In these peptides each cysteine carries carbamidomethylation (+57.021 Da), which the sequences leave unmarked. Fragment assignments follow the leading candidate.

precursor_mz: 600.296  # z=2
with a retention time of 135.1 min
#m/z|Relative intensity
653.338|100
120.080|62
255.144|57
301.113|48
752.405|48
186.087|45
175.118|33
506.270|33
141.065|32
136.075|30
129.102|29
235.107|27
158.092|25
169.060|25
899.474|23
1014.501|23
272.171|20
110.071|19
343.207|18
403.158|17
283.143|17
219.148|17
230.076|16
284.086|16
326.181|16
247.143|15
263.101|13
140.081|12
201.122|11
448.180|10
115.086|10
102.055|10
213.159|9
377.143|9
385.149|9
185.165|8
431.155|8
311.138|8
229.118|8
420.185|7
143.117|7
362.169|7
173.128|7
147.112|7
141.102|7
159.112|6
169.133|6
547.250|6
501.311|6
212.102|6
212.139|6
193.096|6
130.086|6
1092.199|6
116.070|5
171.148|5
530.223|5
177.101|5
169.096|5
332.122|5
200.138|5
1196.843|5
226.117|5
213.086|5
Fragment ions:
y1: 175.118
y2: 272.171
y3: 343.207
y4: 506.270
y5: 653.338
y6: 752.405
y7: 899.474
y8: 1014.501
b2: 186.087
b3: 301.113
b4: 448.180
b5: 547.250
y2-NH3: 255.144
y3-NH3: 326.181
b2-NH3: 169.060
b3-NH3: 284.086
b4-NH3: 431.155
b5-NH3: 530.223
a2: 158.092
a4: 420.185
internal-AP-CO: 141.102
internal-AP: 169.096
internal-FV-CO: 219.148
internal-ND: 230.076
internal-YA: 235.107
internal-FV: 247.143
internal-DF: 263.101
internal-FY-CO: 283.143
internal-FY: 311.138
internal-DFV: 362.169
internal-NDF: 377.143
imm(F): 120.080
imm(Y): 136.075
Proposed sequence: ANDFVFYAPR, probability 0.99
Molecular formula: C57H78N14O15
Calculated mass: 1198.5771 Da
Share of listed intensity explained: 74%
Bond coverage: 8 of 9
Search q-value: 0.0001
From protein: Moesin/ezrin/radixin homolog 1 (Bma-erm-1, A0A0K0J3J0)
Position in protein: 265-274
Measured neutral mass: 1198.577 Da

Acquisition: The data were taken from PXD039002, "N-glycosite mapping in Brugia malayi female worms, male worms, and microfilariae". The sample was obtained from Brugia malayi. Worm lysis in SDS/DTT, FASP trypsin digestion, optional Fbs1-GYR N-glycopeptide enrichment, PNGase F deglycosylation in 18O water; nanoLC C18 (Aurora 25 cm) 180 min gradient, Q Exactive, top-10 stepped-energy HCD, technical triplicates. The sample: material: whole worms; time: adult male; treatment: PNGase F deglycosylation in 18O water; extract: total tryptic peptides (no enrichment). Proteolysis: trypsin. Instrument used: Q Exactive.